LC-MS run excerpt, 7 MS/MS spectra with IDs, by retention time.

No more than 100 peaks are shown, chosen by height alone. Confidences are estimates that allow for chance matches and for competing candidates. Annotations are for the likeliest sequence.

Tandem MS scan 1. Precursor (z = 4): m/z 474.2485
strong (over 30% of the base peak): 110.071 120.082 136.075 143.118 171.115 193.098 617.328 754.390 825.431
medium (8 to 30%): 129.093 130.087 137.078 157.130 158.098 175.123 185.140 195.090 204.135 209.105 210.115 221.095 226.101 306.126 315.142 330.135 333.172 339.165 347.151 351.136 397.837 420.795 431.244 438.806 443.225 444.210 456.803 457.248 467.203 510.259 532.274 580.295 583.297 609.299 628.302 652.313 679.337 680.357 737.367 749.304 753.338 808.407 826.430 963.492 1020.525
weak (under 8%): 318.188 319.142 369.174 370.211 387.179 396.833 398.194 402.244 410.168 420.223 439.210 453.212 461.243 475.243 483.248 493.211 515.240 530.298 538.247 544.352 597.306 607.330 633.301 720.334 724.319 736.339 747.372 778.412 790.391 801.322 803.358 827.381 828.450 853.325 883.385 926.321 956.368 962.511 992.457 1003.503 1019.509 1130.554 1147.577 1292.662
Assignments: 110.071: Imm-H | 136.075: Imm-Y | 137.078: Imm-Y iso1 | 143.118: a2 | 171.115: b2 | 402.244: y3 | 443.225: int SQNL | 510.259: y9²⁺ | 530.298: y4 | 609.299: y11-NH3²⁺ | 617.328: y5 | 737.367: y6-NH3 | 754.390: y6 | 808.407: y7-NH3 | 825.431: y7 | 826.430: y7 iso1 | 962.511: y8 | 1019.509: y9 | 1130.554: y10-NH3 | 1147.577: y10
Peptide matches:
#1 VAIVGYGSQGHAHSQNLR, 0.99

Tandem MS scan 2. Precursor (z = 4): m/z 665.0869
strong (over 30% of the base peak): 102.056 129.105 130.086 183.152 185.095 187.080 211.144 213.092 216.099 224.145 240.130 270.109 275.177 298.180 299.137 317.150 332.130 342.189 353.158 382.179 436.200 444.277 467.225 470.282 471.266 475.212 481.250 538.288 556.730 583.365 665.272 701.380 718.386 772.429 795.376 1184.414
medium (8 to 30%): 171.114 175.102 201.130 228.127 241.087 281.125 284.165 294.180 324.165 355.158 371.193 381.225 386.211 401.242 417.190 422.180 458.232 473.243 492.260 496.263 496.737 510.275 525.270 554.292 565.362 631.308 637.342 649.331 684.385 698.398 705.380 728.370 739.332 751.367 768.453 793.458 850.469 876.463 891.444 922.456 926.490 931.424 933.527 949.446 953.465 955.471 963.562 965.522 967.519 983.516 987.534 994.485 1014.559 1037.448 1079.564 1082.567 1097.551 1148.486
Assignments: 102.056: Imm-E | 130.086: y1-NH3 | 216.099: b2 | 299.137: b3-H2O | 317.150: b3 | 342.189: y6-H2O²⁺ | 386.211: y3-H2O | 473.243: y4-H2O | 492.260: y10²⁺ | 701.380: y6 | 772.429: y7 | 926.490: y9 | 965.522: y10-H2O | 983.516: y10 | 1079.564: y11-H2O | 1097.551: y11
Peptide matches:
#1 TNTTVTEPDGTTTKLNGPGAPLSEQK, 0.90

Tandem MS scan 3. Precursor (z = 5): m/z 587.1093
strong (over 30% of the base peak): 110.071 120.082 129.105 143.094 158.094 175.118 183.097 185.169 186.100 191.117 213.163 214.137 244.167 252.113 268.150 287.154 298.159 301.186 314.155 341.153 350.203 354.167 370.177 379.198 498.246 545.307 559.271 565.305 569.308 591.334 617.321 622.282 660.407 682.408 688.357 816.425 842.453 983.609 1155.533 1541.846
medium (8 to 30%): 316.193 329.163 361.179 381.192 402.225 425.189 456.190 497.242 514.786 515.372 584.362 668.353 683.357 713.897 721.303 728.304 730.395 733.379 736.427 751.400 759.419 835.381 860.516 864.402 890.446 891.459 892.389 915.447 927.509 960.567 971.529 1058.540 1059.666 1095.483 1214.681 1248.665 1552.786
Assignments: 110.071: Imm-H | 158.094: y1-NH3 | 175.118: y1 | 185.169: a2 | 213.163: b2 | 514.786: b10-NH3²⁺ | 565.305: b11-NH3²⁺ | 617.321: y5 | 688.357: y6 | 730.395: b14²⁺ | 816.425: y7 | 860.516: b8 | 971.529: b9-NH3 | 1058.540: y9
Peptide matches:
#1 VLIHQPATQGTQGQVSDLEIQAAEIER, 0.90

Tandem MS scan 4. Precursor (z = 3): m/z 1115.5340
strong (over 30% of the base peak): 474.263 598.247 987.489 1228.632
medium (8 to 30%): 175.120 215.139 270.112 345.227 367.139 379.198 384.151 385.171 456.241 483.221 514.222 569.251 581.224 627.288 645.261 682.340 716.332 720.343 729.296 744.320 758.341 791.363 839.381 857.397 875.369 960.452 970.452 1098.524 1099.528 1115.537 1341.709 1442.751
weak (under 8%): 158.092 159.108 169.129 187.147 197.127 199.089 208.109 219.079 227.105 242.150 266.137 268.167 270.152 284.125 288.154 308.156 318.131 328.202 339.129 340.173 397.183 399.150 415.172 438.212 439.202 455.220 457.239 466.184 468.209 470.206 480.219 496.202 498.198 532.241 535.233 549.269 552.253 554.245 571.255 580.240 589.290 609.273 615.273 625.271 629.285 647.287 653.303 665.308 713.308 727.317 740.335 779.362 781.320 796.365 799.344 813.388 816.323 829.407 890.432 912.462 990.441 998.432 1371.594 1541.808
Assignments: 158.092: y1-NH3 | 175.120: y1 | 197.127: int PV | 215.139: int TL | 219.079: int MS | 242.150: int IQ | 284.125: int PEG | 288.154: int SVT | 328.202: y3-NH3 | 345.227: y3 | 379.198: b4-H2O | 384.151: int PGDN | 385.171: int PEGT | 474.263: y4 | 549.269: y10-H2O²⁺ | 589.290: y5 | 598.247: int PGDNVD | 609.273: b6-H2O | 627.288: b6 | 720.343: y6 | 740.335: b7-H2O | 758.341: b7 | 791.363: y7 | 829.407: a8 | 839.381: b8-H2O | 857.397: b8 | 890.432: y8 | 970.452: b9-H2O | 987.489: y9 | 1098.524: y10-NH3 | 1099.528: y10-NH3 iso1 | 1228.632: y11 | 1341.709: y12 | 1371.594: b13 | 1442.751: y13 | 1541.808: y14
Peptide matches:
#1 LPEGTEMVMPGDNVDMSVTLIQPVAMDEGLR, 0.99

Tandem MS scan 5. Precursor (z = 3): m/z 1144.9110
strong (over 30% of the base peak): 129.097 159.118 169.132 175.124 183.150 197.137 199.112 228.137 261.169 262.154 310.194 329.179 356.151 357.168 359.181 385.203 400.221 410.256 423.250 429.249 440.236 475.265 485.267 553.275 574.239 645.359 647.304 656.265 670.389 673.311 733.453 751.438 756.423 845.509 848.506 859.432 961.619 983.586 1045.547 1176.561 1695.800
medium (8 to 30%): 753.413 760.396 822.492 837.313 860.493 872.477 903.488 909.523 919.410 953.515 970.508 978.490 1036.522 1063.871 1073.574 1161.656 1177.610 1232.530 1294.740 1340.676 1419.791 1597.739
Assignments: 262.154: y2 | 475.265: y4 | 647.304: y6 | 733.453: b7-H2O | 760.396: y7 | 909.523: b17-H2O²⁺ | 961.619: b9 | 970.508: y9-H2O | 1045.547: y10 | 1176.561: y11 | 1294.740: b12 | 1597.739: y14
Peptide matches:
#1 AKPVLLEPIM[Oxidation]SVEITTPEEYMGEVIGDVNSR, 0.90

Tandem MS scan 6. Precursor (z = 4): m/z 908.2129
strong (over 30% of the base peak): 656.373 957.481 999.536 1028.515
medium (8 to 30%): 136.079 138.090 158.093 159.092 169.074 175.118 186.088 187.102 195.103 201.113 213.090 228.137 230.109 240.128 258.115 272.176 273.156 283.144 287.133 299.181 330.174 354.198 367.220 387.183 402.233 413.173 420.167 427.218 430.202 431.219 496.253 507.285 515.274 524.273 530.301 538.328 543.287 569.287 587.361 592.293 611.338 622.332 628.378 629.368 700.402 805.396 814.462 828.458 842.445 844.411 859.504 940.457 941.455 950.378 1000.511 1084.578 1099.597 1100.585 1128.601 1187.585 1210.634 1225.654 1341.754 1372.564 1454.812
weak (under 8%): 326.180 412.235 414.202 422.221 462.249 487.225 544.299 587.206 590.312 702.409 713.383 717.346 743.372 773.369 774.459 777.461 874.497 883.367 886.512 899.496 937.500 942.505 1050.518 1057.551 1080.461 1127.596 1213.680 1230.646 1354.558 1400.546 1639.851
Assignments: 158.093: y1-NH3 | 159.092: Imm-W | 175.118: y1 | 413.173: b4-NH3 | 430.202: b4 | 530.301: y4 | 543.287: b5 | 628.378: a6 | 629.368: y5 | 656.373: b6 | 700.402: y6 | 743.372: b13²⁺ | 828.458: y7 | 842.445: b7 | 940.457: b8-NH3 | 941.455: b8-NH3 iso1 | 942.505: y8 | 957.481: b8 | 999.536: y9 | 1028.515: b9 | 1100.585: y10 | 1127.596: b10 | 1210.634: b11-H2O | 1213.680: y11 | 1454.812: y14
Peptide matches:
#1 RGSEILWDAVTQEGDGYINALGALTGNQAVQQVR, 0.99

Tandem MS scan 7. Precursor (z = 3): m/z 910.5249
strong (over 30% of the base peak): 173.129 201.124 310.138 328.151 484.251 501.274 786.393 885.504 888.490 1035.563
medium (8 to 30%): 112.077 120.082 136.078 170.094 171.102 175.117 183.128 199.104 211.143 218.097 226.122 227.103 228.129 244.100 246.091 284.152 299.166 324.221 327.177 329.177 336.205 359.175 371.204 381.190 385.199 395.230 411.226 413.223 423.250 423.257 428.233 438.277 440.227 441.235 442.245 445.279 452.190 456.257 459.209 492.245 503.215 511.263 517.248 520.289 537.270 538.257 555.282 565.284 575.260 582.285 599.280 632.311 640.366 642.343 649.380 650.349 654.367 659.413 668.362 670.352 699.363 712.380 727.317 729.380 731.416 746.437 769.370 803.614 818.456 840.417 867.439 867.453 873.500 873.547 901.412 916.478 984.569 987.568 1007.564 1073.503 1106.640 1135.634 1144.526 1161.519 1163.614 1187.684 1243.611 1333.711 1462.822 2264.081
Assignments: 120.082: Imm-F | 173.129: a2 | 201.124: b2 | 445.279: y4 | 659.413: y6 | 873.500: b18²⁺ | 873.547: b8 | 885.504: y8 | 984.569: y9 | 1187.684: b12 | 1462.822: b15
Peptide matches:
#1 TVVPLLLHGDAAFAGLGIVPETINLAK, 0.90

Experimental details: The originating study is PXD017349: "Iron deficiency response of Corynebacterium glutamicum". The sample derives from Corynebacterium glutamicum ATCC 13032. Cells disrupted by bead beating; soluble proteins digested in solution with trypsin; ultrafiltered through a 10 kDa filter; nanoLC-MS/MS shotgun (DDA) and SWATH-MS on a TripleTOF 6600. The sample: strain: ATCC 13032; genotype: wild type; material: cells; medium: glucose minimal medium; time: late exponential phase; treatment: regular iron; dose: 36 µM iron. The proteins underwent trypsin digestion. Which instrument? TripleTOF 6600.